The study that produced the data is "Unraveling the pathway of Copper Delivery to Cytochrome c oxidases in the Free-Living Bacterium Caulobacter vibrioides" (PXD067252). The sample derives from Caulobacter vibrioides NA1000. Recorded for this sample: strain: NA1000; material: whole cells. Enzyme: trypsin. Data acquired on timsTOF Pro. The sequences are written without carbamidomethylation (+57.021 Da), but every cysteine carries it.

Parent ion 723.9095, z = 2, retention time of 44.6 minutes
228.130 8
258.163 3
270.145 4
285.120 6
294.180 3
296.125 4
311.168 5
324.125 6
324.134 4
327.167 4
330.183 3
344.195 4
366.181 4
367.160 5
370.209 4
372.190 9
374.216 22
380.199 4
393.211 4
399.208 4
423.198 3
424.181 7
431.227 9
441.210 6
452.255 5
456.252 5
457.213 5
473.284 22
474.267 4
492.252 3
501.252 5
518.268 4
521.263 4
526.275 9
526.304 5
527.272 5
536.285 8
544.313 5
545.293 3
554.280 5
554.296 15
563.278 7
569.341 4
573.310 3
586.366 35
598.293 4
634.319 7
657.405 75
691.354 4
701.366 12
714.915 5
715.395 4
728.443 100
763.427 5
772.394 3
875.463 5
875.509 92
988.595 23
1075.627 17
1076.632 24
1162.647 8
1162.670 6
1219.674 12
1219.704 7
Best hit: GVAGSSLFAALVQAR
Confidence: 99%
Elemental formula: C64H107N19O19; Theoretical neutral mass: 1445.7991 Da; Error: +3.7 ppm; Explained intensity: 67%; Bonds covered: 10 of 14
Peak labels: b3 = 228.130, a5 = 344.195, b5 = 372.190, y3 = 374.216, b6-H2O = 441.210, y4-NH3 = 456.252, y4 = 473.284, b7-H2O = 554.296, y5-NH3 = 569.341, y5 = 586.366, y6 = 657.405, b8-H2O = 701.366, prec-NH3++ = 715.395, y7 = 728.443, b9-H2O = 772.394, y8 = 875.509, y9 = 988.595, y10 = 1075.627, y11 = 1162.647, y12 = 1219.674